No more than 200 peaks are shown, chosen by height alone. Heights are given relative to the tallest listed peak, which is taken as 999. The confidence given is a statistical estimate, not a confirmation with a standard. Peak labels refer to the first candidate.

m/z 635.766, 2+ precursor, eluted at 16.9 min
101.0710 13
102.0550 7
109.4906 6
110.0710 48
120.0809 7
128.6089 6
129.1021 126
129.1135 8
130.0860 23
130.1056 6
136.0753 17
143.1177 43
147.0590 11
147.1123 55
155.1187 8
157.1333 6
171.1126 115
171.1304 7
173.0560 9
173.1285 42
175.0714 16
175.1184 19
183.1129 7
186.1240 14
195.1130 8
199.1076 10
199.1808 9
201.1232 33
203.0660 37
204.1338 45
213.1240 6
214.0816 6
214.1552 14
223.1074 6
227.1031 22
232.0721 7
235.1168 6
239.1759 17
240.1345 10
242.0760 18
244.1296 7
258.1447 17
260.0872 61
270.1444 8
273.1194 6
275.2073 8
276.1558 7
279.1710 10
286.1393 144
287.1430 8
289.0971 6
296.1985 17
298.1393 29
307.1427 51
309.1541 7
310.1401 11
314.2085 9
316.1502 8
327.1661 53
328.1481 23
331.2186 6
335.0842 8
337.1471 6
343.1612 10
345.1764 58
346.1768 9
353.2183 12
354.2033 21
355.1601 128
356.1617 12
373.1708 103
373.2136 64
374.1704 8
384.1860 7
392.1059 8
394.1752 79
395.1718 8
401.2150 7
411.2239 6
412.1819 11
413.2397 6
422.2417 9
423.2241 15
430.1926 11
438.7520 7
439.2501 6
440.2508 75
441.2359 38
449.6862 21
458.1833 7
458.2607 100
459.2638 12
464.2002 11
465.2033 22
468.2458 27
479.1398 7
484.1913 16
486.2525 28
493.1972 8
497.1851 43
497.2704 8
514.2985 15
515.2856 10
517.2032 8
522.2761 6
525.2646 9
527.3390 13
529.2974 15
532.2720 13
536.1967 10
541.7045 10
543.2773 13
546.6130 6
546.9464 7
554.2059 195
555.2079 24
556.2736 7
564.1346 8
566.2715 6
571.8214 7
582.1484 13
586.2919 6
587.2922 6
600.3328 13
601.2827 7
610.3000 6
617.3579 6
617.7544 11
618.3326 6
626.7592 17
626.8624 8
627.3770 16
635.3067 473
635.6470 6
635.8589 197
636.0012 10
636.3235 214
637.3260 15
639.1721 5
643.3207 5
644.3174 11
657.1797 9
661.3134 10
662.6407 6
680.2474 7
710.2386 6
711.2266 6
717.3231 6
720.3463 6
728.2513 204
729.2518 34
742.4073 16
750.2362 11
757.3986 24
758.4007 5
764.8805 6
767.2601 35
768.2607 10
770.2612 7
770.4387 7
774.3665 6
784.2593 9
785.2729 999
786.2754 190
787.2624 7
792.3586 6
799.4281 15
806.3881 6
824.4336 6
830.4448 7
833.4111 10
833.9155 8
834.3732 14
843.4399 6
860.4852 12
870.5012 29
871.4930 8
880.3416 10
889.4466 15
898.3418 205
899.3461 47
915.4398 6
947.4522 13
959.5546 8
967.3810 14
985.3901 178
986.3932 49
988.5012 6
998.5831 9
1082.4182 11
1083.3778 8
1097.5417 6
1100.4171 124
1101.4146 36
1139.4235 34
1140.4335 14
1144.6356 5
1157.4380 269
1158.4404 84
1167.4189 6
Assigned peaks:
147.1123  y1
204.1338  y2
307.1427  y3
394.1752  y4
497.1851  y5
554.2059  y6
728.2513  y7
785.2729  y8
449.6862  y9²⁺
985.3901  y10
493.1972  y10²⁺
1100.4171  y11
1157.4380  y12
171.1126  b2
286.1393  b3
373.1708  b4
486.2525  b5
543.2773  b6
717.3231  b7
129.1021  y1-H2O
130.0860  y1-NH3
186.1240  y2-H2O
536.1967  y6-H2O
710.2386  y7-H2O
711.2266  y7-NH3
767.2601  y8-H2O
880.3416  y9-H2O
967.3810  y10-H2O
484.1913  y10-H2O²⁺
541.7045  y11-H2O²⁺
1139.4235  y12-H2O
355.1601  b4-H2O
468.2458  b5-H2O
525.2646  b6-H2O
143.1177  a2
258.1447  a3
345.1764  a4
458.2607  a5
515.2856  a6
626.7592  precursor-H2O²⁺
173.0560  int. GD
173.1285  int. SL-CO
175.0714  int. DS-CO
183.1129  int. SL-H2O
201.1232  int. SL
203.0660  int. DS
242.0760  int. GDS-H2O
260.0872  int. GDS
289.0971  int. GC(+71.04)G
298.1393  int. DSL-H2O
316.1502  int. DSL
335.0842  int. C(+71.04)GC
392.1059  int. GC(+71.04)GC
130.1056  y1-H2O iso1
287.1430  b3 iso1
346.1768  a4 iso1
356.1617  b4-H2O iso1
374.1704  b4 iso1
459.2638  a5 iso1
555.2079  y6 iso1
729.2518  y7 iso1
768.2607  y8-H2O iso1
786.2754  y8 iso1
986.3932  y10 iso1
1101.4146  y11 iso1
1140.4335  y12-H2O iso1
1158.4404  y12 iso1
Top hit: LGDSLGC(+71.04)GCSCGK [90%]
Modifications: propionamide on C7; Monoisotopic mass: 1269.5152 Da; Intensity explained: 62%; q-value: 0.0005; From protein: Glyceraldehyde-3-phosphate dehydrogenase (Amuc_1417, B2UKW7)

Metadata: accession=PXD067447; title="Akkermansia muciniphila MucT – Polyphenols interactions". Species: Akkermansia muciniphila ATCC BAA-835. The proteins had been digested by trypsin. The fragmentation method was HCD, and the measurements were made on Orbitrap Exploris 480.